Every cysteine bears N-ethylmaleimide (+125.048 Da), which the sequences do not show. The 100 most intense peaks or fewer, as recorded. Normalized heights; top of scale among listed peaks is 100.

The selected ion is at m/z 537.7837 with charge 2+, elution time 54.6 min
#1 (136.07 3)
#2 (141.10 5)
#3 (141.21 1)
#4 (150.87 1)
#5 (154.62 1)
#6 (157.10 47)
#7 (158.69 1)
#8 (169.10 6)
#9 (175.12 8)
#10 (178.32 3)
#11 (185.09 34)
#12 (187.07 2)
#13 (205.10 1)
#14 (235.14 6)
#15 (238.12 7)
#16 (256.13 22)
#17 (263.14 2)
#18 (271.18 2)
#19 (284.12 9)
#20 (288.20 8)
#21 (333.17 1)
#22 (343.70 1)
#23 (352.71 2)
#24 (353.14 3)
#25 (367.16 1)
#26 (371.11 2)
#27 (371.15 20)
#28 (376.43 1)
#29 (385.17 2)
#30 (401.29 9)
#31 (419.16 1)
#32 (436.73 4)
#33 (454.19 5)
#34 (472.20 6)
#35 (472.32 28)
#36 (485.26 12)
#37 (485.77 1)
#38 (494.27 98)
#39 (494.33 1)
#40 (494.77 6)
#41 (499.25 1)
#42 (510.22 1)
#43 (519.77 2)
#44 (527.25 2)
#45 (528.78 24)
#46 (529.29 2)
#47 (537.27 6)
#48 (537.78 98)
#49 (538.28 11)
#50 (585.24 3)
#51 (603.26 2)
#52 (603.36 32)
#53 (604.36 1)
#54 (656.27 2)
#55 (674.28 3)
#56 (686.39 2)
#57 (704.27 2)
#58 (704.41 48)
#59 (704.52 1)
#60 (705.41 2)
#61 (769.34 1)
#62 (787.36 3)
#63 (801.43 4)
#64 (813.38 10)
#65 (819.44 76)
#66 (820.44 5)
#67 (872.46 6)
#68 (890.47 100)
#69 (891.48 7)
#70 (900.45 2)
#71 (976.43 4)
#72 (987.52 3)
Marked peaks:
m/z 890.47: y(8)
m/z 537.78: p++
m/z 494.27: y(9)++
m/z 819.44: y(7)
m/z 704.41: y(6)
m/z 157.10: a(2)
m/z 185.09: b(2)
m/z 603.36: y(5)
m/z 472.32: y(4)
m/z 528.78: p-H2O++
m/z 256.13: b(3)
m/z 371.15: b(4)
m/z 485.26: y(9)-H2O++
m/z 538.28: p++ isotope
m/z 284.12: int(PAD)
m/z 401.29: y(3)
m/z 288.20: y(2)
m/z 175.12: y(1)
m/z 238.12: b(3)-H2O
m/z 891.48: y(8) isotope
m/z 494.77: y(9)++ isotope
m/z 872.46: y(8)-H2O
m/z 169.10: int(PA)
m/z 472.20: b(5)
m/z 141.10: int(PA-CO)
m/z 820.44: y(7) isotope
m/z 454.19: b(5)-H2O
m/z 801.43: y(7)-H2O
m/z 436.73: y(8)-H2O++
m/z 585.24: b(6)-H2O
m/z 987.52: y(9)
m/z 674.28: b(7)
m/z 787.36: b(8)
m/z 353.14: b(4)-H2O
m/z 705.41: y(6) isotope
m/z 900.45: b(9)
m/z 385.17: int(PADT)
m/z 187.07: int(AD)
m/z 352.71: y(6)++
m/z 656.27: b(7)-H2O
m/z 271.18: y(2)-NH3
m/z 604.36: y(5) isotope
m/z 485.77: y(9)-H2O++ isotope
m/z 419.16: int(ADTM)
m/z 343.70: y(6)-H2O++
Ranking:
1. SPADTMAILR (99%)
PTMs: none | Elemental formula: C45H79N13O15S | Precursor error: -1.0 ppm | Explained intensity: 93% | Order not shown by the fragments: none

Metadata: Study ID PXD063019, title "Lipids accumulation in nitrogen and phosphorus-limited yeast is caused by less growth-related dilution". Species listed for the study: Yarrowia lipolytica and Rhodotorula toruloides. Proteins were cut into peptides with trypsin. Ion dissociation was performed by HCD.